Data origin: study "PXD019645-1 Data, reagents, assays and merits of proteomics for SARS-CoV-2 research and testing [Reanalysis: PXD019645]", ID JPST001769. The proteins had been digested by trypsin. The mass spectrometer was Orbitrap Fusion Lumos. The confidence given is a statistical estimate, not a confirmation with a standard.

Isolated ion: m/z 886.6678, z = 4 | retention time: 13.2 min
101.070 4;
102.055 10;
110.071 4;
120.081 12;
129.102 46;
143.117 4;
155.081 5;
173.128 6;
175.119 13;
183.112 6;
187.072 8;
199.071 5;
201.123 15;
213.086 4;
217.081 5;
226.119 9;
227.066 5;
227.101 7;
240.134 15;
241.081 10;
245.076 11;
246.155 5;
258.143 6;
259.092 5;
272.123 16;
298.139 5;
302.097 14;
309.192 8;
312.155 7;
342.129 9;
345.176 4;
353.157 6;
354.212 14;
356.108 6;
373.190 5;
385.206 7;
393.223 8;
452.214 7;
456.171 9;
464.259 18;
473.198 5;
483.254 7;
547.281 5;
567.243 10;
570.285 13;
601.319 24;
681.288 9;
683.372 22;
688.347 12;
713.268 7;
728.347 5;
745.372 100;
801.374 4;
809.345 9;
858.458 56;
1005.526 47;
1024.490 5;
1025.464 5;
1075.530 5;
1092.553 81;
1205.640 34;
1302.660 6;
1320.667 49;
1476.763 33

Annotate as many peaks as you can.
745.372 [y7] | 1092.553 [y10] | 858.458 [y8] | 1320.667 [y12] | 1005.526 [y9] | 1205.640 [y11] | 1476.763 [y14] | 601.319 [y5] | 683.372 [b7] | 464.259 [y4] | 272.123 [internal GVD] | 240.134 [internal EK-H2O] | 201.123 [b2] | 302.097 [internal DEG] | 354.212 [internal KPGA] | 175.119 [y1] | 688.347 [y6] | 120.081 [Imm-F] | 245.076 [internal ED] | 102.055 [Imm-E] | 567.243 [internal PGAPED] | 241.081 [internal EE-H2O] | 226.119 [internal PGA] | 342.129 [internal PED] | 456.171 [internal PEDN] | 393.223 [y3] | 187.072 [internal EG] | 227.101 [internal PE] | 385.206 [internal LGVD] | 452.214 [internal PGAPE] | 713.268 [internal PEDNQE] | 312.155 [b3-H2O] | 173.128 [a2] | 1302.660 [y12-H2O] | 183.112 [b2-H2O] | 258.143 [internal EK] | 353.157 [internal GSHA] | 155.081 [internal PG] | 1024.490 [b10] | 298.139 [internal APE] | 217.081 [internal SE] | 1075.530 [y10-NH3] | 259.092 [internal EE] | 728.347 [y7-NH3] | 373.190 [y7^2] | 227.066 [internal ED-H2O] | 199.071 [internal SE-H2O] | 246.155 [y2] | 345.176 [internal SEK] | 110.071 [Imm-H] | 101.070 [Imm-Q]

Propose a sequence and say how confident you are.
ISEKPGAPEDNQEEEDEGLGVDLSFIGSHAFAR (0.99)

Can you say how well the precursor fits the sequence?
The calculated m/z is 886.6682, so the error is -0.5 ppm.

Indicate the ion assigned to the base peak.
m/z 745.372 represents y7, namely the last 7 residues (GSHAFAR), charge 1+.

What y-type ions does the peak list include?
y1, y2, y3, y4, y5, y6, y7, y8, y9, y10, y11, y12 and y14.

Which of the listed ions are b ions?
b2, b7 and b10.